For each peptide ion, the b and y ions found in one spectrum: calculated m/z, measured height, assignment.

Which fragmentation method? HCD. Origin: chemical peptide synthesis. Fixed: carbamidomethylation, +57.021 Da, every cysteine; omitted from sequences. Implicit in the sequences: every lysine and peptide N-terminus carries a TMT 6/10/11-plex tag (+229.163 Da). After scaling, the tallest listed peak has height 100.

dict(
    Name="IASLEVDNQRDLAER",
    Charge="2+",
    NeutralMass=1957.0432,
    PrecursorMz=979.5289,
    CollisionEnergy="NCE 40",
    mz=[175.119, 304.162, 343.254, 375.199, 414.291, 488.283, 501.260, 501.323, 603.310, 608.307, 614.407, 678.378, 735.891, 743.450, 759.411, 792.433, 808.405, 827.952, 842.518, 887.469, 892.473, 957.545, 1001.512, 1071.588, 1116.539, 1199.647, 1215.608, 1355.748, 1470.775, 1783.939],
    intensity=[85, 7, 93, 11, 56, 100, 14, 64, 33, 4, 31, 4, 15, 74, 4, 5, 3, 3, 23, 3, 13, 62, 23, 8, 3, 9, 5, 3, 15, 5],
    ann=["y1", "y2", "b1", "y3", "b2", "y4", "y8^2", "b3", "y5", "y10^2", "b4", "b10^2", "b11^2", "b5", "y6", "b12^2", "y14^2", "b13^2", "b6", "y7", "b14^2", "b7", "y8", "b8", "y9", "b9", "y10", "b10", "b11", "b14"]
)

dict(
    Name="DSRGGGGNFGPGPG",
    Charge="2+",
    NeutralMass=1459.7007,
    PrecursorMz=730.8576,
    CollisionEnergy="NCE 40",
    mz=[173.092, 230.114, 327.166, 345.197, 384.188, 408.712, 432.229, 465.733, 531.256, 539.267, 567.778, 588.330, 616.305, 644.815, 816.416, 930.459, 1077.527, 1116.518, 1134.549, 1288.623],
    intensity=[100, 39, 30, 29, 10, 3, 3, 20, 4, 10, 38, 4, 10, 14, 5, 13, 7, 20, 14, 5],
    ann=["y2", "y3", "y4", "b1", "y5", "b7^2", "b2", "b8^2", "y6", "b9^2", "b10^2", "b3", "b11^2", "b12^2", "b7", "b8", "b9", "y13", "b10", "b12"]
)

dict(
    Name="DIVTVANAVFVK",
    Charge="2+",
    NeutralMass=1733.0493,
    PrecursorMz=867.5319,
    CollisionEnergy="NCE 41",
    mz=[345.197, 376.276, 458.281, 475.344, 557.350, 622.413, 658.397, 721.481, 757.466, 792.518, 828.503, 906.561, 942.546, 977.598, 1013.583, 1076.667, 1112.651, 1177.714, 1259.720, 1276.783],
    intensity=[100, 51, 62, 25, 50, 35, 51, 11, 24, 8, 22, 7, 17, 9, 16, 3, 6, 4, 2, 2],
    ann=["b1", "y1", "b2", "y2", "b3", "y3", "b4", "y4", "b5", "y5", "b6", "y6", "b7", "y7", "b8", "y8", "b9", "y9", "b10", "y10"]
)

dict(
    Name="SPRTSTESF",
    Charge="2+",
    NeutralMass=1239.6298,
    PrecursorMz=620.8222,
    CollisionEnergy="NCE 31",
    mz=[166.086, 253.118, 317.202, 336.206, 379.722, 430.245, 494.767, 538.283, 570.356, 924.442, 988.526, 1075.558],
    intensity=[28, 41, 26, 8, 5, 7, 100, 64, 4, 40, 12, 6],
    ann=["y1", "y2", "b1", "b4^2", "b5^2", "b6^2", "b7^2", "b8^2", "b3", "y8", "b7", "b8"]
)